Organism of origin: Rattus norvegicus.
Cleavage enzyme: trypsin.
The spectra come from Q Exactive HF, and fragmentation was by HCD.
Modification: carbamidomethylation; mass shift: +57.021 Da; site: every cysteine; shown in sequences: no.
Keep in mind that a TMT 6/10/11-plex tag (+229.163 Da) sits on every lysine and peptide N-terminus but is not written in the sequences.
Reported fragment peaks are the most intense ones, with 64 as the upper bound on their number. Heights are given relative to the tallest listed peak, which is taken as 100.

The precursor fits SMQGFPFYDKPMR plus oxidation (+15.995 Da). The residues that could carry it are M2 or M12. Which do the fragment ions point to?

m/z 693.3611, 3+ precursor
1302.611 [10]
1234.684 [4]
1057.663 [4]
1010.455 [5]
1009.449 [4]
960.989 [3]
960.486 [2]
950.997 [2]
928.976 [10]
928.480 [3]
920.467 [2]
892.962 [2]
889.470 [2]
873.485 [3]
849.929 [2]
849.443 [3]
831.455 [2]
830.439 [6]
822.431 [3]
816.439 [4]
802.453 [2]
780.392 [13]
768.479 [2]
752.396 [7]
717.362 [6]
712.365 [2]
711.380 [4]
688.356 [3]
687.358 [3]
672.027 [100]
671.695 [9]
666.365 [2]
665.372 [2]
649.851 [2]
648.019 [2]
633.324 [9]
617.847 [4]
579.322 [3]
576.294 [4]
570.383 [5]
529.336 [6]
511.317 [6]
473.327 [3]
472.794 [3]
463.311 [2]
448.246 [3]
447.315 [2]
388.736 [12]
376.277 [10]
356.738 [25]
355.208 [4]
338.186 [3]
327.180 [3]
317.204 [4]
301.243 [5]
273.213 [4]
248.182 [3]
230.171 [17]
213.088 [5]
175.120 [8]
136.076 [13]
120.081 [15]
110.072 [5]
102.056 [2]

y4^2 at 388.736, b5 at 780.392 and b9 at 1302.611: consistent with M12, not with M2. Modification site M12, peptide SMQGFPFYDKPM[Oxidation]R.

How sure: secure, 99%
Peaks accounted for: 120.081 = imm F, 136.076 = imm Y, 175.120 = y1, 230.171 = whole tag, 317.204 = b1, 355.208 = y3-CH4SO, 356.738 = y4-CH4SO^2, 388.736 = y4^2, 448.246 = b2, 576.294 = b3, 617.847 = y8-CH4SO^2, 633.324 = b4, 649.851 = y8^2, 672.027 = prec-CH4SO^3, 687.358 = prec-H2O^3, 752.396 = a5, 780.392 = b5, 830.439 = b10^2, 873.485 = y5-H2O, 1234.684 = y8-CH4SO, 1302.611 = b9